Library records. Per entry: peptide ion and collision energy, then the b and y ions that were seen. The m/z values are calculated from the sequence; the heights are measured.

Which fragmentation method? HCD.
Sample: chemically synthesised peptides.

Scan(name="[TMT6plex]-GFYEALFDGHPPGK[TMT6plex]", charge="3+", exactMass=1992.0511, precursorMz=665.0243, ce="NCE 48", data=[
    (265.679, 340, "y3²⁺"),
    (287.192, 190, "b1"),
    (314.205, 100, "y4²⁺"),
    (376.276, 430, "y1"),
    (433.297, 529, "y2"),
    (434.260, 300, "b2"),
    (530.350, 999, "y3"),
    (597.323, 260, "b3"),
    (627.403, 330, "y4"),
    (726.366, 649, "b4"),
    (797.403, 420, "b5"),
    (910.487, 110, "b6"),
    (1057.556, 20, "b7"),
    (1172.583, 40, "b8"),
    (1229.604, 10, "b9")
])

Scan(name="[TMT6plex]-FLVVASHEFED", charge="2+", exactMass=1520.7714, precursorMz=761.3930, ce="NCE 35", data=[
    (263.087, 30, "y2"),
    (377.239, 140, "b1"),
    (490.323, 250, "b2"),
    (492.297, 370, "b7²⁺"),
    (556.819, 999, "b8²⁺"),
    (589.391, 559, "b3"),
    (630.353, 180, "b9²⁺"),
    (676.257, 60, "y5"),
    (688.460, 470, "b4"),
    (694.874, 70, "b10²⁺"),
    (759.497, 609, "b5"),
    (846.529, 899, "b6"),
    (1112.630, 30, "b8")
])

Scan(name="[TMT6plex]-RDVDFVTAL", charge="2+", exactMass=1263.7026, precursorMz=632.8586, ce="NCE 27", data=[
    (132.102, 50, "y1"),
    (203.139, 150, "y2"),
    (304.187, 110, "y3"),
    (358.200, 340, "b4²⁺"),
    (431.735, 110, "b5²⁺"),
    (481.269, 270, "b6²⁺"),
    (501.298, 60, "b2"),
    (531.793, 579, "b7²⁺"),
    (550.324, 50, "y5"),
    (567.311, 999, "b8²⁺"),
    (715.394, 110, "b4"),
    (862.462, 40, "b5"),
    (961.530, 140, "b6"),
    (1062.578, 50, "b7"),
    (1133.615, 20, "b8")
])

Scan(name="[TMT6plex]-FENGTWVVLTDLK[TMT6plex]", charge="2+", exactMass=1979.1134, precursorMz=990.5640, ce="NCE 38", data=[
    (376.276, 500, "y1"),
    (377.239, 270, "b1"),
    (489.360, 999, "y2"),
    (506.281, 320, "b2"),
    (604.387, 160, "y3"),
    (620.324, 180, "b3"),
    (677.346, 120, "b4"),
    (705.434, 200, "y4"),
    (778.393, 280, "b5"),
    (818.518, 210, "y5"),
    (917.587, 170, "y6"),
    (964.473, 250, "b6"),
    (1016.655, 80, "y7"),
    (1063.541, 230, "b7"),
    (1162.609, 150, "b8"),
    (1202.735, 40, "y8"),
    (1275.693, 40, "b9"),
    (1360.804, 10, "y10"),
    (1376.741, 10, "b10"),
    (1491.768, 50, "b11"),
    (1604.852, 20, "b12")
])

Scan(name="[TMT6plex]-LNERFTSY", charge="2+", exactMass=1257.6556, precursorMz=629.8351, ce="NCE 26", data=[
    (182.081, 558, "y1"),
    (269.113, 999, "y2"),
    (343.254, 623, "b1"),
    (370.161, 91, "y3"),
    (371.724, 779, "b4²⁺"),
    (445.258, 260, "b5²⁺"),
    (457.297, 285, "b2"),
    (495.782, 532, "b6²⁺"),
    (586.340, 856, "b3"),
    (673.330, 804, "y5"),
    (742.441, 104, "b4"),
    (802.373, 169, "y6"),
    (916.416, 700, "y7")
])

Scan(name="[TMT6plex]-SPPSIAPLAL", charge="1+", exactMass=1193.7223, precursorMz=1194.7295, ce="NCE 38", data=[
    (203.139, 50, "y2"),
    (316.223, 20, "y3"),
    (317.202, 999, "b1"),
    (413.276, 230, "y4"),
    (414.255, 80, "b2"),
    (484.313, 60, "y5"),
    (511.308, 20, "b3"),
    (598.340, 799, "b4"),
    (711.424, 490, "b5"),
    (781.482, 20, "y8"),
    (782.461, 320, "b6"),
    (878.535, 180, "y9"),
    (879.514, 30, "b7"),
    (992.598, 30, "b8"),
    (1063.635, 10, "b9")
])

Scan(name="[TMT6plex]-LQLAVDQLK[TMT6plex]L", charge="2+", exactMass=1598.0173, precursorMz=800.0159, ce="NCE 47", data=[
    (343.254, 849, "b1"),
    (471.313, 999, "b2"),
    (489.360, 270, "y2"),
    (584.397, 400, "b3"),
    (602.444, 90, "y3"),
    (655.434, 330, "b4"),
    (730.502, 90, "y4"),
    (754.502, 70, "b5"),
    (845.529, 50, "y5"),
    (869.529, 200, "b6"),
    (944.598, 20, "y6"),
    (997.588, 60, "b7"),
    (1015.635, 20, "y7"),
    (1110.672, 10, "b8")
])

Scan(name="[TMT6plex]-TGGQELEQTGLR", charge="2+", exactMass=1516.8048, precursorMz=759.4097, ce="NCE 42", data=[
    (175.119, 999, "y1"),
    (288.203, 60, "y2"),
    (331.218, 250, "b1"),
    (345.224, 170, "y3"),
    (352.190, 20, "y6²⁺"),
    (388.239, 130, "b2"),
    (445.261, 180, "b3"),
    (446.272, 150, "y4"),
    (573.319, 300, "b4"),
    (574.331, 260, "y5"),
    (702.362, 599, "b5"),
    (703.373, 190, "y6"),
    (815.446, 190, "b6"),
    (816.457, 180, "y7"),
    (944.489, 180, "b7"),
    (945.500, 90, "y8"),
    (1072.547, 60, "b8"),
    (1073.559, 30, "y9"),
    (1130.580, 30, "y10"),
    (1173.595, 20, "b9"),
    (1187.601, 90, "y11"),
    (1230.616, 20, "b10"),
    (1343.700, 40, "b11")
])

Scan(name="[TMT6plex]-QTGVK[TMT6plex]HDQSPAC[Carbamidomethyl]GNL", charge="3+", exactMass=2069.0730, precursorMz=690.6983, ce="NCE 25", data=[
    (246.145, 118, "y2"),
    (303.166, 59, "y3"),
    (463.197, 235, "y4"),
    (486.816, 176, "b5²⁺"),
    (555.345, 294, "b6²⁺"),
    (612.859, 411, "b7²⁺"),
    (631.287, 411, "y6"),
    (676.888, 470, "b8²⁺"),
    (718.319, 118, "y7"),
    (720.404, 999, "b9²⁺"),
    (804.449, 764, "b11²⁺"),
    (884.464, 294, "b12²⁺"),
    (912.975, 411, "b13²⁺"),
    (969.996, 176, "b14²⁺")
])

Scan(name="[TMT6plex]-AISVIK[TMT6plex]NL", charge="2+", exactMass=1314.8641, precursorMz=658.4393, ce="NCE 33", data=[
    (246.145, 10, "y2"),
    (301.207, 999, "b1"),
    (414.291, 699, "b2"),
    (501.323, 330, "b3"),
    (535.871, 699, "b6²⁺"),
    (592.892, 659, "b7²⁺"),
    (600.392, 410, "b4"),
    (603.403, 420, "y3"),
    (713.476, 310, "b5"),
    (716.487, 340, "y4"),
    (815.555, 130, "y5"),
    (902.587, 430, "y6"),
    (1015.671, 280, "y7")
])

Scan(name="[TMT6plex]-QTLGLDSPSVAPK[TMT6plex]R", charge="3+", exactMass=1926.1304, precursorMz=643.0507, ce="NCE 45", data=[
    (175.119, 969, "y1"),
    (315.218, 130, "y3²⁺"),
    (350.737, 90, "y4²⁺"),
    (358.229, 899, "b1"),
    (400.271, 70, "y5²⁺"),
    (443.787, 40, "y6²⁺"),
    (459.276, 819, "b2"),
    (492.314, 210, "y7²⁺"),
    (535.830, 370, "y8²⁺"),
    (572.361, 490, "b3"),
    (629.382, 999, "b4"),
    (678.396, 30, "y11²⁺"),
    (700.467, 280, "y4"),
    (742.466, 270, "b5"),
    (799.535, 130, "y5"),
    (857.493, 789, "b6"),
    (877.017, 40, "b13²⁺"),
    (886.567, 220, "y6"),
    (944.525, 290, "b7"),
    (983.620, 380, "y7"),
    (1070.652, 410, "y8"),
    (1128.610, 130, "b9"),
    (1185.679, 140, "y9"),
    (1355.784, 130, "y11")
])